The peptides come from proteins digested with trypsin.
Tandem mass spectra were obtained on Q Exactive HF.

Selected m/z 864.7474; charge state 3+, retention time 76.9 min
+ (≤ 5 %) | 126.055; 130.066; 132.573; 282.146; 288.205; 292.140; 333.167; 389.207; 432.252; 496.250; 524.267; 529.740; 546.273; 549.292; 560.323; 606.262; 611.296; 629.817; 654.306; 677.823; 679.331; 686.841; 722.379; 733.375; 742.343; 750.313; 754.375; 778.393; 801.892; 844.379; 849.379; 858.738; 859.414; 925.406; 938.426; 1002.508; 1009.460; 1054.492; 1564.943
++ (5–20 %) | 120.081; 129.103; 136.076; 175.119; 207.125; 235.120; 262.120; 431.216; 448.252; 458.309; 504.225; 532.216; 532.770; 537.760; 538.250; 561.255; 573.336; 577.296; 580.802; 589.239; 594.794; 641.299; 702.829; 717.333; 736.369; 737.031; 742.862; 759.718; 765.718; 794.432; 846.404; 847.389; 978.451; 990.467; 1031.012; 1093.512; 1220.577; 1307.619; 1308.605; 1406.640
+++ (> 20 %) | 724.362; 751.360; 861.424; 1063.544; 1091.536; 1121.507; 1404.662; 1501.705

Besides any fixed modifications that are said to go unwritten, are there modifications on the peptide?
Affirmative: cyclisation to pyroglutamate on the N-terminus.

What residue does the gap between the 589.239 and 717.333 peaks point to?
Subtraction gives 128.094, which matches the residue mass of lysine (K) (128.095).

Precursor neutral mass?
2591.220 Da. Working: subtract the proton mass 1.00728 from the m/z, then multiply by 3.

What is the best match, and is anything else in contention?
1. [Gln->pyro-Glu]-QADPHGKFNLPPSVMEHFETATR 0.99

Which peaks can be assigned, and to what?
y1: 175.119
y4: 448.252
y5: 577.296
y6: 724.362
y7: 861.424
y7++: 431.216
y8: 990.467
y9: 1121.507
y9++: 561.255
y10: 1220.577
y11: 1307.619
y11++: 654.306
y12: 1404.662
y12++: 702.829
y13: 1501.705
y13++: 751.360
y17++: 1002.508
y18++: 1031.012
y20+++: 765.718
b5: 532.216
b6: 589.239
b7: 717.333
b9: 978.451
b10: 1091.536
b10++: 546.273
b11++: 594.794
b13++: 686.841
b14++: 736.369
b15++: 801.892
b10-NH3++: 537.760
a5: 504.225
internal PH-CO: 207.125
internal PH: 235.120
internal FN: 262.120
internal PPS: 282.146
internal PHG: 292.140
internal PPSVME: 641.299
immonium F: 120.081